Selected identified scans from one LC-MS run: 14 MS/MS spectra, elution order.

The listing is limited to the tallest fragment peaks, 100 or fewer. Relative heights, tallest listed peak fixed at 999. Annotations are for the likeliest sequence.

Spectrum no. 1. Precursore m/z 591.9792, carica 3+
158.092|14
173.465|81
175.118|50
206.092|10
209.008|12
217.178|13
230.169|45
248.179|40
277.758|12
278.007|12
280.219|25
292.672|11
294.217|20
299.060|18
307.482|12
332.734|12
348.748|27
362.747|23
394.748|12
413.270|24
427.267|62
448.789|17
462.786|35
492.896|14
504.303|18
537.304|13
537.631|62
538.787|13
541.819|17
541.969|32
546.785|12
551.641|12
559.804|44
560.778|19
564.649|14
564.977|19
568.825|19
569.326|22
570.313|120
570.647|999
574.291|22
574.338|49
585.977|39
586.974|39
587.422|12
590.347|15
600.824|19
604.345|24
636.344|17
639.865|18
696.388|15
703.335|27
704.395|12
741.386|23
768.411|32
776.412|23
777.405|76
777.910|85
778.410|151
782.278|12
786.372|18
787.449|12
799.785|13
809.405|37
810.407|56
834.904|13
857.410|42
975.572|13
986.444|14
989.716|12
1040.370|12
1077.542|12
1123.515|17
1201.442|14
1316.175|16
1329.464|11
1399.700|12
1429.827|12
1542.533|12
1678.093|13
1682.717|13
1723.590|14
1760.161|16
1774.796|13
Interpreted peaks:
570.647	p-64^3
427.267	b3^2
175.118	y1
230.169	whole tag
857.410	y8-64
585.977	p-18^3
462.786	b4^2
703.335	y6
362.747	b2^2
574.291	y5
294.217	b1^2
600.824	b6^2
786.372	y7-64
1123.515	y10-64
636.344	b7^2
158.092	y1-17
986.444	y9-64
587.422	b1
Peptide call: [+229.1629]-K[+229.1629]HEAM[+15.9949]EAAQER
Estimated confidence: 90%
Alternatives: none
Modifications: a TMT 6/10/11-plex tag on the N-terminus, a TMT 6/10/11-plex tag on K1 and oxidation on M5 | Calculated monoisotopic mass: 1772.9245 Da | Precursor mass error: -4.9 ppm | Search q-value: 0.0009

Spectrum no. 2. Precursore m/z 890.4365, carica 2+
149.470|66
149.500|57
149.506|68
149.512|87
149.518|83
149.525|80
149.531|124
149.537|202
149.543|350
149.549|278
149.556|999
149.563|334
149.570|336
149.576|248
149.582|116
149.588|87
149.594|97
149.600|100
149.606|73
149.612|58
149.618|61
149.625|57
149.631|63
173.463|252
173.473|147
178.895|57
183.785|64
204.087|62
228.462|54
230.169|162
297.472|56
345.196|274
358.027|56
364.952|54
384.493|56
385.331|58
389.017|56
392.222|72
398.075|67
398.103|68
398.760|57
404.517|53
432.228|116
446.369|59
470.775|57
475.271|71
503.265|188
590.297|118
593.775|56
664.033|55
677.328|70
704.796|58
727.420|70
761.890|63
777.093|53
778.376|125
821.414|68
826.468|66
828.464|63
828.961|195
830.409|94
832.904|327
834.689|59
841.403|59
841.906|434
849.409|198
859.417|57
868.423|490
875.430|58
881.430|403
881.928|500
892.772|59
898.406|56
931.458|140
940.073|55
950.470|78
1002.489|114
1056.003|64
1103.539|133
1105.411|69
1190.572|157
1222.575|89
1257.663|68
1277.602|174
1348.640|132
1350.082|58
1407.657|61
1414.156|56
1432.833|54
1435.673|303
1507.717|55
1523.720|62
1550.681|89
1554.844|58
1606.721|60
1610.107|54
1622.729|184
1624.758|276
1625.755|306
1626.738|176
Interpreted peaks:
881.928	p-17^2
881.430	p-18^2
832.904	b15^2
1435.673	y15
345.196	b1
849.409	b7
503.265	b3
1277.602	y13
230.169	whole tag
1190.572	y12
931.458	y9
1103.539	y11
1348.640	y14
778.376	b6
590.297	b4
432.228	b2
1002.489	y10
830.409	y8
1222.575	b11
475.271	a3
677.328	b5
821.414	a7
1407.657	b13
Peptide call: [+229.1629]-DSASSTATGNTANTRP
Estimated confidence: 99%
Alternatives: none
Modifications: a TMT 6/10/11-plex tag on the N-terminus | Calculated monoisotopic mass: 1778.8598 Da | Precursor mass error: -0.7 ppm | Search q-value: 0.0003

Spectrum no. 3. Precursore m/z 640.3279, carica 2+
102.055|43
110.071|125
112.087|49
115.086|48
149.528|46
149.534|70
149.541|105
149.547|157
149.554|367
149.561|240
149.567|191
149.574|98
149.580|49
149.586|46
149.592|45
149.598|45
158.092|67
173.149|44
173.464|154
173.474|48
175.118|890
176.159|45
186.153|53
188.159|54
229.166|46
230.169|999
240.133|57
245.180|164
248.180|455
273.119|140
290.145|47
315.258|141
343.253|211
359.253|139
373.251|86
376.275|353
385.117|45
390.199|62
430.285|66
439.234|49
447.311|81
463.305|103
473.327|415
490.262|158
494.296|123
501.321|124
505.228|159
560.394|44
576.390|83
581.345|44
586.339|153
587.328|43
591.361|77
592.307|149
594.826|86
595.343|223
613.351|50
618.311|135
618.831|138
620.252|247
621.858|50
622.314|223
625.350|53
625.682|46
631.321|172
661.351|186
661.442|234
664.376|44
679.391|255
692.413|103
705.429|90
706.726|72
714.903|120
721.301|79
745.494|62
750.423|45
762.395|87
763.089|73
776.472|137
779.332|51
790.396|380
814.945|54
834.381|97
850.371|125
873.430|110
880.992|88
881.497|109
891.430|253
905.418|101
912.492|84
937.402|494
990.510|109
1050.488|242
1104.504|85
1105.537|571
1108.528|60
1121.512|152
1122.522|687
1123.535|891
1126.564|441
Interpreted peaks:
230.169	whole tag
175.118	y1
1105.537	b8
937.402	y8
473.327	a3
790.396	b5
343.253	b1
661.351	b4
631.321	p-18^2
490.262	y4
315.258	a1
273.119	y2-17
850.371	y7
501.321	b3
873.430	b6-18
990.510	b7
762.395	a5
158.092	y1-17
430.285	b2
779.332	y6
112.087	imm(R-17)
290.145	y2
102.055	imm(E)
Peptide call: [+229.1629]-LSAC[+57.0215]ETVDR
Estimated confidence: 99%
Alternatives: none
Modifications: a TMT 6/10/11-plex tag on the N-terminus and carbamidomethylation on C4 | Calculated monoisotopic mass: 1278.6441 Da | Precursor mass error: -2.2 ppm | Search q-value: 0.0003
Looks chimeric with: [+229.1629]-C[+57.0215]DDTLAK[+229.1629] [z=2] - y1 376.275, y2 447.311, b2 505.228, y3 560.394, b3 620.252, y4 661.442, b4 721.301, y5 776.472, b5 834.381, b6 905.418

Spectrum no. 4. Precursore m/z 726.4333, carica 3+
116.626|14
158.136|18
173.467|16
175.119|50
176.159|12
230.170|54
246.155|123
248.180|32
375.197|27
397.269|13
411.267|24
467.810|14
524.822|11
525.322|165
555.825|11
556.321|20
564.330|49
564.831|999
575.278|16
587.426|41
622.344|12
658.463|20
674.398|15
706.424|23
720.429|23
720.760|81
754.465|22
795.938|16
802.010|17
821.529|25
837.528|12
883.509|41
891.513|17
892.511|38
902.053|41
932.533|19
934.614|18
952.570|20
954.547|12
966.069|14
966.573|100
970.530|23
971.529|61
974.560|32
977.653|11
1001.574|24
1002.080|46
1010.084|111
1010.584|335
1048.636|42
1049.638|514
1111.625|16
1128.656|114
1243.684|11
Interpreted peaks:
564.831	y8^2
1049.638	b5
525.322	b5^2
246.155	y2
1128.656	y8
966.573	b11^2
720.760	p-17^3
230.170	whole tag
175.119	y1
883.509	internal PVK[+229.1629]AEE
902.053	b10^2
587.426	b1
375.197	y3
821.529	b3
411.267	b3^2
720.429	p-18^3
754.465	internal PVK[+229.1629]AE
658.463	b2
556.321	y8-17^2
932.533	y6
934.614	b4
802.010	b8^2
575.278	y5
1111.625	y8-17
795.938	y12^2
467.810	b4^2
837.528	b9^2
622.344	y9^2
1243.684	y9
555.825	y8-18^2
Peptide call: [+229.1629]-K[+229.1629]AYIDPVK[+229.1629]AEEAR
Estimated confidence: 99%
Alternatives: none
Modifications: a TMT 6/10/11-plex tag on the N-terminus, a TMT 6/10/11-plex tag on K1 and a TMT 6/10/11-plex tag on K8 | Calculated monoisotopic mass: 2176.2824 Da | Precursor mass error: -2.0 ppm | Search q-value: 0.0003

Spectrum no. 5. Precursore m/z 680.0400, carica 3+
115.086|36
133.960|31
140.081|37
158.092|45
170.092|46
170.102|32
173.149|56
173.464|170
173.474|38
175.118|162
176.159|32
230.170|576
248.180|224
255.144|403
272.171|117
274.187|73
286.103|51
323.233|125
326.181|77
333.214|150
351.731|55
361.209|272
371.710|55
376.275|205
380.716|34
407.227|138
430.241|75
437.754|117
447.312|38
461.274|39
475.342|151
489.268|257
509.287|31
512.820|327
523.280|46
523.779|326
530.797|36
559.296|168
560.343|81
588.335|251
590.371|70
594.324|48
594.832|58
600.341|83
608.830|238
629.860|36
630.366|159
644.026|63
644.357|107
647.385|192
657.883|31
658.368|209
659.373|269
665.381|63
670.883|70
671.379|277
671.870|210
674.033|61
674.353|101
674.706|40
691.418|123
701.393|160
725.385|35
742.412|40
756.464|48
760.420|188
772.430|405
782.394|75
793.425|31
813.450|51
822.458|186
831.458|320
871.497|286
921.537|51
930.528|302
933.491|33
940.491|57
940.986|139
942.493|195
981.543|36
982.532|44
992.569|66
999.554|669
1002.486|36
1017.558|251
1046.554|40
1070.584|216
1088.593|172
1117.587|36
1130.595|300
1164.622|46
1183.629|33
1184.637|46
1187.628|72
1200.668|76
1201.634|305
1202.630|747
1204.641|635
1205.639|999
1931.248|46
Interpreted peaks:
230.170	whole tag
523.779	b6^2
608.830	b8^2
376.275	y1
822.458	y5
559.296	b7^2
475.342	y2
691.418	y4
437.754	b4^2
674.353	b9^2
782.394	b11^2
590.371	y3
992.569	y7
674.033	p-18^3
351.731	b2^2
921.537	y6
1164.622	y9
1046.554	b6
461.274	y6^2
1117.587	b7
Peptide call: [+229.1629]-K[+229.1629]DGDGDAVMTDVK[+229.1629]
Estimated confidence: 90%
Alternatives: none
Modifications: a TMT 6/10/11-plex tag on the N-terminus, a TMT 6/10/11-plex tag on K1 and a TMT 6/10/11-plex tag on K13 | Calculated monoisotopic mass: 2037.1021 Da | Precursor mass error: -1.9 ppm | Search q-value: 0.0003
Looks chimeric with: [+229.1629]-MQVATAVSAPR [z=2] - y1 175.118, y2 272.171, y4 430.241, b2 489.268, b3 588.335, b4 659.373, y7 701.393, b5 760.420, y8 772.430, b6 831.458, y9 871.497, b7 930.528, y10 999.554, b8 1017.558, b9 1088.593

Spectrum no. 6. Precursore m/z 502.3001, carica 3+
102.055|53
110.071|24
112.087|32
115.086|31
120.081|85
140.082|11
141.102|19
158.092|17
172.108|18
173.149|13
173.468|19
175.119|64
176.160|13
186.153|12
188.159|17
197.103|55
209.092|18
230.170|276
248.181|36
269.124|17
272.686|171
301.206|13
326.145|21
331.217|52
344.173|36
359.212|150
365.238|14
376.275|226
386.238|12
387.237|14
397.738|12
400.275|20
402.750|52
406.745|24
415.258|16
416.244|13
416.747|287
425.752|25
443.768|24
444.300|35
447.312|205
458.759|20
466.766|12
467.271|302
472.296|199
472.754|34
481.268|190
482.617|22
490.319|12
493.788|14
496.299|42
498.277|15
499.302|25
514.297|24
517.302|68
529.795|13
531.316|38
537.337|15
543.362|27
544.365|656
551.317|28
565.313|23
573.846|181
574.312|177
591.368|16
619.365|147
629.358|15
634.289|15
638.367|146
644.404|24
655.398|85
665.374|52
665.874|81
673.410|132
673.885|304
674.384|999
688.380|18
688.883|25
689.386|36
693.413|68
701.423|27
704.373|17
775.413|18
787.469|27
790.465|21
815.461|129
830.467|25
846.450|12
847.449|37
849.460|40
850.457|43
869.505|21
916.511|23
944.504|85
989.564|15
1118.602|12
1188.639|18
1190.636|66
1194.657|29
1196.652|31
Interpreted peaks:
544.365	y3
416.747	b5^2
230.170	whole tag
376.275	y1
447.312	y2
472.296	b2
481.268	b6^2
573.846	y8^2
272.686	y3^2
359.212	b1
619.365	b3
673.410	y4
815.461	b5-17
120.081	imm(F)
655.398	y4-18
944.504	b6-17
517.302	y7^2
102.055	imm(E)
331.217	a1
496.299	p-18^3
444.300	a2
472.754	b6-17^2
112.087	imm(R-17)
406.745	y5-17^2
443.768	y6^2
565.313	b8^2
869.505	y6-17
415.258	y5^2
591.368	a3
529.795	b7^2
Peptide call: [+229.1629]-EIFGREPAK[+229.1629]
Estimated confidence: 99%
Alternatives: none
Modifications: a TMT 6/10/11-plex tag on the N-terminus and a TMT 6/10/11-plex tag on K9 | Calculated monoisotopic mass: 1503.8815 Da | Precursor mass error: -2.0 ppm | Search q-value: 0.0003

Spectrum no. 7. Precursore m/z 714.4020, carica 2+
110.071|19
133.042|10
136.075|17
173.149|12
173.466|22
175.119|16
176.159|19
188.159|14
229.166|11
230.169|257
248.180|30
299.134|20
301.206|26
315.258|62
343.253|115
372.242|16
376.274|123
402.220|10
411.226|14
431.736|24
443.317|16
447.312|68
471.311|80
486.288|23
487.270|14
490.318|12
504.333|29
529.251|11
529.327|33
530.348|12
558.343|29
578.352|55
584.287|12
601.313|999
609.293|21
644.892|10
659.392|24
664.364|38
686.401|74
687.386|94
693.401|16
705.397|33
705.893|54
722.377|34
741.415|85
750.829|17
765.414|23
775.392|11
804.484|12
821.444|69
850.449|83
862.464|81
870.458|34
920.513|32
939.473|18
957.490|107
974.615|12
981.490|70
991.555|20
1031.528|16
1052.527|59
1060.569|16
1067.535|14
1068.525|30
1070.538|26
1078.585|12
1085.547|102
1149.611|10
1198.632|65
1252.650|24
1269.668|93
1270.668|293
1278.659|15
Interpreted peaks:
230.169	whole tag
376.274	y1
343.253	b1
957.490	y6
1085.547	y7
687.386	b4
741.415	y4
850.449	b5
471.311	b2
981.490	b6
447.312	y2
315.258	a1
1052.527	b7
578.352	y3
705.893	p-17^2
870.458	y5
705.397	p-18^2
1068.525	y7-17
558.343	b3
659.392	a4
939.473	y6-18
136.075	imm(Y)
443.317	a2
1067.535	y7-18
530.348	a3
Peptide call: [+229.1629]-LQSEYMAK[+229.1629]
Estimated confidence: 99%
Alternatives: none
Modifications: a TMT 6/10/11-plex tag on the N-terminus and a TMT 6/10/11-plex tag on K8 | Calculated monoisotopic mass: 1426.7896 Da | Precursor mass error: -0.1 ppm | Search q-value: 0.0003

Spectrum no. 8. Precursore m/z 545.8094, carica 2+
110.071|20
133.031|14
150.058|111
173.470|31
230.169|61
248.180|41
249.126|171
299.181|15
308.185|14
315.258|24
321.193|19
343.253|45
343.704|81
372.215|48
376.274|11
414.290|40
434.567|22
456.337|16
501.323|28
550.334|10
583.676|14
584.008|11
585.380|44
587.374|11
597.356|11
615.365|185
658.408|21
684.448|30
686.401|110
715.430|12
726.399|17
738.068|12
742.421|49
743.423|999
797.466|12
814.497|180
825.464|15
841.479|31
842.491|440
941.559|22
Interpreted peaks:
743.423	b6
842.491	b7
615.365	b4
814.497	a7
249.126	y2
150.058	y1
686.401	b5
230.169	whole tag
343.253	b1
414.290	b2
501.323	b3
315.258	a1
941.559	b8
658.408	a5
726.399	b6-17
825.464	b7-17
715.430	a6
597.356	b4-18
Peptide call: [+229.1629]-IASNAGVVM
Estimated confidence: 99%
Alternatives: none
Modifications: a TMT 6/10/11-plex tag on the N-terminus | Calculated monoisotopic mass: 1089.6055 Da | Precursor mass error: -1.2 ppm | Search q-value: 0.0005

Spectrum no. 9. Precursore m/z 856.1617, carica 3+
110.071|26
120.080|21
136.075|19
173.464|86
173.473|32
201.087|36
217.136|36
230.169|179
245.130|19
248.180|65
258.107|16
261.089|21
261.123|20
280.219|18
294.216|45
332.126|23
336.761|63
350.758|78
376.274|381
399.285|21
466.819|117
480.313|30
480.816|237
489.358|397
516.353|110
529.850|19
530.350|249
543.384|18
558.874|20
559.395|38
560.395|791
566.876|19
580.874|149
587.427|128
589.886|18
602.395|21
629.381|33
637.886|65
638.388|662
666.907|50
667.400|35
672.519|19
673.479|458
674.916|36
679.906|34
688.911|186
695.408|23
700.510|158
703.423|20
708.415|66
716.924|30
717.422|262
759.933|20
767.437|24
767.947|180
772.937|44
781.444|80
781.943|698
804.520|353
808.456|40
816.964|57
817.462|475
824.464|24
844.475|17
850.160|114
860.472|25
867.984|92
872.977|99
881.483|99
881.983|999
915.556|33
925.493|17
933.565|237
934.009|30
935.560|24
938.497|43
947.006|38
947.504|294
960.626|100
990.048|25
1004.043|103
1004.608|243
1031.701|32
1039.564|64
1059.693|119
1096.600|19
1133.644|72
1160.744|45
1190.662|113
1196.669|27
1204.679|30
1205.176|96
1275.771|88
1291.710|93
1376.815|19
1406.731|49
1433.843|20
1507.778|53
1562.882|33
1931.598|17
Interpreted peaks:
881.983	b12^2
560.395	y3
781.943	b10^2
638.388	b7^2
817.462	b11^2
673.479	y4
489.358	y2
376.274	y1
804.520	y5
947.504	b13^2
717.422	b9^2
530.350	b5^2
1004.608	y7
480.816	b4^2
933.565	y6
688.911	b8^2
230.169	whole tag
700.510	b2
580.874	b6^2
587.427	b1
1059.693	b5
850.160	p-18^3
1190.662	y9
1004.043	b14^2
960.626	b4
872.977	b12-18^2
1291.710	y10
1275.771	b7
350.758	b2^2
1133.644	y8
708.415	b9-18^2
1039.564	b15^2
1507.778	y12
1406.731	y11
294.216	b1^2
1160.744	b6
772.937	b10-18^2
938.497	b13-18^2
808.456	b11-18^2
201.087	internal EA
217.136	internal MI-28
679.906	b8-18^2
915.556	y6-18
1562.882	b10
629.381	b7-18^2
1031.701	a5
332.126	internal AEM
261.089	internal EM
399.285	b3^2
261.123	internal PY
1433.843	b9
1376.815	b8
136.075	imm(Y)
245.130	internal MI
672.519	a2
258.107	internal GEA
Peptide call: [+229.1629]-K[+229.1629]LPYVTDTGEAEMIALK[+229.1629]
Estimated confidence: 99%
Alternatives: none
Modifications: a TMT 6/10/11-plex tag on the N-terminus, a TMT 6/10/11-plex tag on K1 and a TMT 6/10/11-plex tag on K17 | Calculated monoisotopic mass: 2565.4696 Da | Precursor mass error: -2.5 ppm | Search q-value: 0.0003

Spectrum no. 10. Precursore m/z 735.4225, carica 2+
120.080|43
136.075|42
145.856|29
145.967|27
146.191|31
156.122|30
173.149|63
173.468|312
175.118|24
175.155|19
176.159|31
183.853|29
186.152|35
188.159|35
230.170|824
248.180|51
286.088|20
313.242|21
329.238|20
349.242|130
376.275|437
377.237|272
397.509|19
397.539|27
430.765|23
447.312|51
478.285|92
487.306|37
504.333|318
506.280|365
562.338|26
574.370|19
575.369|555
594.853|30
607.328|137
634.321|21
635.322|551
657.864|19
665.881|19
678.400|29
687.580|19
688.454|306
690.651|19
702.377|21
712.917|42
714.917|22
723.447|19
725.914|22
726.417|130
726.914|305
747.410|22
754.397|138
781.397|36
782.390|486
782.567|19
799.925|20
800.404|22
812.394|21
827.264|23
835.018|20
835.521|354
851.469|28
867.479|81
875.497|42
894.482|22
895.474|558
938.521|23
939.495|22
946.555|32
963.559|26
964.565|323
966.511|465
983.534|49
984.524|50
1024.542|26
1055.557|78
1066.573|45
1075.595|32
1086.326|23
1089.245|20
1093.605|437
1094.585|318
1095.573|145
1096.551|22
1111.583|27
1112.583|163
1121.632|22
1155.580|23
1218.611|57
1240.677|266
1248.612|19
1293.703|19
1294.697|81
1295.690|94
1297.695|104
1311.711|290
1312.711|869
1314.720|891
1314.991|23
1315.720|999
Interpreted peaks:
230.170	whole tag
895.474	b5
575.369	y3
635.322	b3
782.390	b4
966.511	b6
376.275	y1
1093.605	y7
506.280	b2
835.521	y5
964.565	y6
504.333	y2
688.454	y4
726.914	p-17^2
377.237	b1
754.397	a4
607.328	a3
349.242	a1
726.417	p-18^2
478.285	a2
867.479	a5
120.080	imm(F)
487.306	y2-17
1075.595	y7-18
946.555	y6-18
938.521	a6
Peptide call: [+229.1629]-FEEFLAQK[+229.1629]
Estimated confidence: 99%
Alternatives: none
Modifications: a TMT 6/10/11-plex tag on the N-terminus and a TMT 6/10/11-plex tag on K8 | Calculated monoisotopic mass: 1468.8332 Da | Precursor mass error: -1.8 ppm | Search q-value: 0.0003

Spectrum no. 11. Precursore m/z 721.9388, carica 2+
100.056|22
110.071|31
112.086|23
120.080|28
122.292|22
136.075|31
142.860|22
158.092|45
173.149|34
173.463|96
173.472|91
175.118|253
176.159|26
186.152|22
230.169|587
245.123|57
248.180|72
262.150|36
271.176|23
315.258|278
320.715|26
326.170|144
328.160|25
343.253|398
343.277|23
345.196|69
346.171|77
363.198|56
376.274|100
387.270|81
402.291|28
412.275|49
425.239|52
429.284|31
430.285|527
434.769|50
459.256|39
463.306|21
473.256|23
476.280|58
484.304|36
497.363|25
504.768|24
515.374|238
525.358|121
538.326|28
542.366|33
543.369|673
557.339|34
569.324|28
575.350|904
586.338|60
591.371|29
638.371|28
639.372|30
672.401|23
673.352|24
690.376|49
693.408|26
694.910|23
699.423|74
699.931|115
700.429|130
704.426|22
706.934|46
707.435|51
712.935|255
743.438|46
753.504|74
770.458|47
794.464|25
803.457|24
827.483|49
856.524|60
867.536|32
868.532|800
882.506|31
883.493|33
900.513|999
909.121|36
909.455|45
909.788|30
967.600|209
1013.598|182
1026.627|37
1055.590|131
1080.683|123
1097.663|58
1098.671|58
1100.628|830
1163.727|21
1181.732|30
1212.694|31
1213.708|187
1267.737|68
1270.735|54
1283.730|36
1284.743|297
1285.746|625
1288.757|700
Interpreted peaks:
900.513	y8
575.350	y5
1100.628	y10
868.532	b6
543.369	b3
230.169	whole tag
430.285	b2
343.253	b1
315.258	a1
712.935	p-18^2
175.118	y1
515.374	a3
967.600	b7
1013.598	y9
326.170	internal PID
1080.683	b8
525.358	b3-18
346.171	y3-17
753.504	b5
476.280	y4
245.123	y2-17
363.198	y3
425.239	internal PIDV
412.275	b2-18
690.376	y6
158.092	y1-17
459.256	y4-17
262.150	y2
557.339	y5-18
883.493	y8-17
882.506	y8-18
639.372	internal PIDVLT
1181.732	b9
402.291	a2
538.326	internal PIDVL
803.457	y7
673.352	y6-17
112.086	imm(R-17)
1163.727	b9-18
Peptide call: [+229.1629]-ISIPIDVLTSR
Estimated confidence: 99%
Alternatives: none
Modifications: a TMT 6/10/11-plex tag on the N-terminus | Calculated monoisotopic mass: 1441.8707 Da | Precursor mass error: -5.3 ppm | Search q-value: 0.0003

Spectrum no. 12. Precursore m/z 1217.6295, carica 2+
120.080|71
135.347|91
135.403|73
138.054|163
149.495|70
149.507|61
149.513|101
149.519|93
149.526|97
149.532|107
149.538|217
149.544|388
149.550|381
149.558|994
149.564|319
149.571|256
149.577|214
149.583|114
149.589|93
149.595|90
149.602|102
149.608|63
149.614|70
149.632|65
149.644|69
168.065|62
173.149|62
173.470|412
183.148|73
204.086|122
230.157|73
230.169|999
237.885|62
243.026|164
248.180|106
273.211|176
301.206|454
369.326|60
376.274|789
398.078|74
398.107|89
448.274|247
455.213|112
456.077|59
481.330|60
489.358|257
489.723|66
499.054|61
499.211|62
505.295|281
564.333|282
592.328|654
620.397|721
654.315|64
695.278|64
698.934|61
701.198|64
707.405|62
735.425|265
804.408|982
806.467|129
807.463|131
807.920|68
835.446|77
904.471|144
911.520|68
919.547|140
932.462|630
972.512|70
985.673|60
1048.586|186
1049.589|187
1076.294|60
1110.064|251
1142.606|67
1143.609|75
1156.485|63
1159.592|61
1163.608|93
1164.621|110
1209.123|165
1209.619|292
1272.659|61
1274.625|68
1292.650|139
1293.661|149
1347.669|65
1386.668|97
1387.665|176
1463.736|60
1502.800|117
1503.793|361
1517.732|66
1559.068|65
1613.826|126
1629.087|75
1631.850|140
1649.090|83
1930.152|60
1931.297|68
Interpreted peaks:
230.169	whole tag
804.408	b6
376.274	y1
620.397	y3
592.328	b4
932.462	b7
301.206	b1
1209.619	p-17^2 iso1
564.333	a4
505.295	b3
735.425	y4
489.358	y2
448.274	b2
1049.589	y7 iso1
1048.586	y7
273.211	a1
1209.123	p-17^2
1293.661	y9 iso1
904.471	a7
919.547	y6
1292.650	y9
806.467	y5
1613.826	y12-17
1502.800	y11
455.213	internal PIED
1164.621	y8 iso1
1386.668	b11
1163.608	y8
1143.609	b9 iso1
120.080	imm(F)
1142.606	b9
Peptide call: [+229.1629]-AFGSPDQPIEDELADMIK[+229.1629]
Estimated confidence: 99%
Alternatives: none
Modifications: a TMT 6/10/11-plex tag on the N-terminus and a TMT 6/10/11-plex tag on K18 | Calculated monoisotopic mass: 2433.2503 Da | Precursor mass error: -2.4 ppm | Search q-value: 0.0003

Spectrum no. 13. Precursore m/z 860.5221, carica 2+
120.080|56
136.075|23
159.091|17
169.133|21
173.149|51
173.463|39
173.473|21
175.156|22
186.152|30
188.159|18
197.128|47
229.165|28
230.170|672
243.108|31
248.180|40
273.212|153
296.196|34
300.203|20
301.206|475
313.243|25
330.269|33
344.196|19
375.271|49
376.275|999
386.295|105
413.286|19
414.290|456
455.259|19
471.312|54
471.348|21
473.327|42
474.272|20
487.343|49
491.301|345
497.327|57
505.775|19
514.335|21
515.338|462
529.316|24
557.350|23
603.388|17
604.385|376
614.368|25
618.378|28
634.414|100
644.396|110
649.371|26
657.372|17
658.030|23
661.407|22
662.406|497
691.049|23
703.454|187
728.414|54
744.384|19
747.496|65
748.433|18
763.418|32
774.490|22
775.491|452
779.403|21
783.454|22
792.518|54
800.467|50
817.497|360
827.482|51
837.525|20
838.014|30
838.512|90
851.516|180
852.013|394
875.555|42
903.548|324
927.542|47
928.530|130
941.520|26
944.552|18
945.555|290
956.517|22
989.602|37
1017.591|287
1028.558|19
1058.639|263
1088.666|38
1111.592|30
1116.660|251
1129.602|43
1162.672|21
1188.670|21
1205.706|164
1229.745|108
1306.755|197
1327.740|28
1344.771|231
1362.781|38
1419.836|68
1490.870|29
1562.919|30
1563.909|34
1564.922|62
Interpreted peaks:
376.275	y1
230.170	whole tag
662.406	b4
301.206	b1
515.338	b3
414.290	b2
775.491	b5
852.013	p-17^2
604.385	y3
817.497	y5
491.301	y2
903.548	b6
945.555	y6
1017.591	b7
1058.639	y7
1116.660	b8
1344.771	b10
1306.755	y9
703.454	y4
851.516	p-18^2
1205.706	y8
273.212	a1
928.530	y6-17
644.396	b4-18
1229.745	b9
386.295	a2
634.414	a4
1419.836	y10
747.496	a5
497.327	b3-18
120.080	imm(F)
800.467	y5-17
487.343	a3
927.542	y6-18
875.555	a6
1088.666	a8
989.602	a7
243.108	internal QN
1327.740	b10-17
1188.670	y8-17
474.272	y2-17
455.259	internal LQNV
Peptide call: [+229.1629]-ALTFLQNVIDK[+229.1629]
Estimated confidence: 99%
Alternatives: none
Modifications: a TMT 6/10/11-plex tag on the N-terminus and a TMT 6/10/11-plex tag on K11 | Calculated monoisotopic mass: 1719.0337 Da | Precursor mass error: -2.3 ppm | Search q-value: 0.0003

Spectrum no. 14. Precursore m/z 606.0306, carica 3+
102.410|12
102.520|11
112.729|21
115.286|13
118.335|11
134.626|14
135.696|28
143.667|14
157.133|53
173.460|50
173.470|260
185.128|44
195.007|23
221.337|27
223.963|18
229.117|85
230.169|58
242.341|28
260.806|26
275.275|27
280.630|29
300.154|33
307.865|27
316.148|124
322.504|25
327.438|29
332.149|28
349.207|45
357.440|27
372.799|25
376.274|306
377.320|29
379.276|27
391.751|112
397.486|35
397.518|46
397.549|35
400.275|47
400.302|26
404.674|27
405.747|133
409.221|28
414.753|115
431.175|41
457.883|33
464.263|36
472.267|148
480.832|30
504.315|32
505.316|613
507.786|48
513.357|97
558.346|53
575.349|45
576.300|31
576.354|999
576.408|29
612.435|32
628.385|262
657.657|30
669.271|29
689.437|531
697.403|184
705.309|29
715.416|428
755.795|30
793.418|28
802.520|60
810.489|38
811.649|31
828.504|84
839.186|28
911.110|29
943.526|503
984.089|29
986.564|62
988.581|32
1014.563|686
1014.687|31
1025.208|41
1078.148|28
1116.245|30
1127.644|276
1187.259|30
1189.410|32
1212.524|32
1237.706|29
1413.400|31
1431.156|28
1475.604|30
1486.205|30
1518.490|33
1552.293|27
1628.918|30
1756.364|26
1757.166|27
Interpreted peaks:
576.354	y3
1014.563	b8
505.316	y2
689.437	y4
943.526	b7
715.416	b5
376.274	y1
1127.644	b9
628.385	b4
697.403	b5-18
316.148	internal LDS
513.357	b3
229.117	internal LD
828.504	b6
986.564	a8
802.520	y5
230.169	whole tag
157.133	internal AL-28
558.346	y3-18
400.275	b2
185.128	internal AL
431.175	internal DSID
810.489	b6-18
300.154	internal IDA
988.581	y7
Peptide call: [+229.1629]-GLLDSIDALLAEK[+229.1629]
Estimated confidence: 99%
Alternatives: none
Modifications: a TMT 6/10/11-plex tag on the N-terminus and a TMT 6/10/11-plex tag on K13 | Calculated monoisotopic mass: 1815.0759 Da | Precursor mass error: -3.3 ppm | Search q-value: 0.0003

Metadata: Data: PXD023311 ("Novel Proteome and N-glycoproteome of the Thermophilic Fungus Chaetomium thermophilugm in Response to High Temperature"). organism=Thermochaetoides thermophila. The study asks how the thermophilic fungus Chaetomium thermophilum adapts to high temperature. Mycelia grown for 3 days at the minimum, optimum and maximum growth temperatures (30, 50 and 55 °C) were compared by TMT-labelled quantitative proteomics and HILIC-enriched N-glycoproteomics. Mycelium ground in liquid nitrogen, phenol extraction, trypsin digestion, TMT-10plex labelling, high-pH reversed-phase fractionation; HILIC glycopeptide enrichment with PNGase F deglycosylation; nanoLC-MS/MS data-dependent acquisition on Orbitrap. The sample: strain: CGMCC 3.17990; material: mycelium; medium: CCM medium; time: 3 days growth; temperature: 30, 50 and 55 °C mixed in one TMT set; fraction: 7. Digestion: trypsin. Mass spectrometer Q Exactive Plus, fragmentation HCD.